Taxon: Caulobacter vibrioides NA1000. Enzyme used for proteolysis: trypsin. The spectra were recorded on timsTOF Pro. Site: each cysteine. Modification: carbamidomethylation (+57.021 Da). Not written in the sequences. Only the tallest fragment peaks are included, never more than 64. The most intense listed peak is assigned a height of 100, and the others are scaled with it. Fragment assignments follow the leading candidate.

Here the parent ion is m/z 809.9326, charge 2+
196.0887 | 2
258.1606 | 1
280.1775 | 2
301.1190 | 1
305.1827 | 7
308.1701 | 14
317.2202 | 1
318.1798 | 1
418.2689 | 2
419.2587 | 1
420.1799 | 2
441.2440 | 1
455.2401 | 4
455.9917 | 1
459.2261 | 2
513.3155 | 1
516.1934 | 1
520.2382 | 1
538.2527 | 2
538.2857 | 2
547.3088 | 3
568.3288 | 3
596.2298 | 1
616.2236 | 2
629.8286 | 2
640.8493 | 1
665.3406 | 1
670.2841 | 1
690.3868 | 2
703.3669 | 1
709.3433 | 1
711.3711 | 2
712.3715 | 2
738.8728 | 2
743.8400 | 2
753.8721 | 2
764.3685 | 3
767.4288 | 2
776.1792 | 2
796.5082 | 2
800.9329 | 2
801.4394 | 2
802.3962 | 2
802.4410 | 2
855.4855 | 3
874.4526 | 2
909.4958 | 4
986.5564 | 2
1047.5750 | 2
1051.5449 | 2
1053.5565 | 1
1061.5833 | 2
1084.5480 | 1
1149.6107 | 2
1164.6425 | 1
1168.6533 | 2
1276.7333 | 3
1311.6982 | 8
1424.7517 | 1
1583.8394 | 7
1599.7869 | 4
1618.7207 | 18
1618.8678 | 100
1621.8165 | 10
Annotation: 280.1775 a3, 305.1827 y3, 308.1701 b3, 418.2689 y4, 455.2401 b4, 547.3088 y5, 568.3288 b5, 665.3406 b6-NH3, 800.9329 parent-H2O++, 801.4394 parent-H2O++ M+1, 909.4958 b8, 1051.5449 y9, 1164.6425 y10, 1311.6982 y11, 1618.8678 parent
Suggested sequence: GHIFLNNIYELTGK
Assignment confidence: 0.99
PTMs: none | Formula: C75H115N19O21 | Calculated monoisotopic mass: 1617.8515 Da | Bond coverage: 7 of 13 | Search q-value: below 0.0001 | Protein match: Protein tyrosine phosphatase (CCNA_03050, A0A0H3CC46) | Protein's organism: Caulobacter vibrioides | Measured neutral mass: 1617.851 Da | Order not shown by the fragments: G1-I3, N6-I8, T12-K14